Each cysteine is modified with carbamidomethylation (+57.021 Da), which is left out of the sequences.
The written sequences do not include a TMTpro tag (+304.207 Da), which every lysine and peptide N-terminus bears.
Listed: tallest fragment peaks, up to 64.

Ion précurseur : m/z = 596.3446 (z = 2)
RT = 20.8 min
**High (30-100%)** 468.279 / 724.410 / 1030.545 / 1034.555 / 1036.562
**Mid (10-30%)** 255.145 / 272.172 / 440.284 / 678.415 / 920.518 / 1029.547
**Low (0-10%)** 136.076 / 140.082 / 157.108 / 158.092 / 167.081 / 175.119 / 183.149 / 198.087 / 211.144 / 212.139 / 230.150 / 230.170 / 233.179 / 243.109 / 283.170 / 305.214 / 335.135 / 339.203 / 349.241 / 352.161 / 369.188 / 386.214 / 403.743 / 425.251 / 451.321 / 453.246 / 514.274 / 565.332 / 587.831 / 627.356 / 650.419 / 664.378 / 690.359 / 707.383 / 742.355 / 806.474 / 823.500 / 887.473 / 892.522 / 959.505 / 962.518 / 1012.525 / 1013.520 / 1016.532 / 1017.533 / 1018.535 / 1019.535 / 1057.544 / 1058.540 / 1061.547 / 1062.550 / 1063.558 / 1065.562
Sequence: YPIQNPR, probability 99%
Modifications: only the fixed ones
Chemical formula: C48[13C]7H87N13[15N]2O14
Calculated monoisotopic mass: 1190.6732 Da
Error: +1.2 ppm
Backbone bonds with an ion: 6 of 6
Protein: Brevican core protein (Bcan, Q61361)
Taxon: Mus musculus
Precursor neutral mass: 1190.675 Da
Order not fixed by the main ion series: none
Peaks accounted for:
  175.12 y1
  272.17 y2
  386.21 y3
  514.27 y4
  627.36 y5
  724.41 y6
  468.28 b1
  565.33 b2
  678.42 b3
  806.47 b4
  920.52 b5
  157.11 y1-H2O
  158.09 y1-NH3
  255.15 y2-NH3
  369.19 y3-NH3
  707.38 y6-NH3
  440.28 a1
  650.42 a3
  892.52 a5
  587.83 precursor-NH3++
  339.20 internal PIQ
  453.25 internal PIQN
  136.08 immonium Y
  305.21 whole tag

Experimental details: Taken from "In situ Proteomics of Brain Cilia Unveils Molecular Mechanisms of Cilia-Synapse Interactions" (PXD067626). The sample under study is from Mus musculus. Sample details: extract: streptavidin-enriched biotinylated proteins; fraction: fraction 7. Digestion of the proteins employed trypsin. Fragment ions were generated by HCD.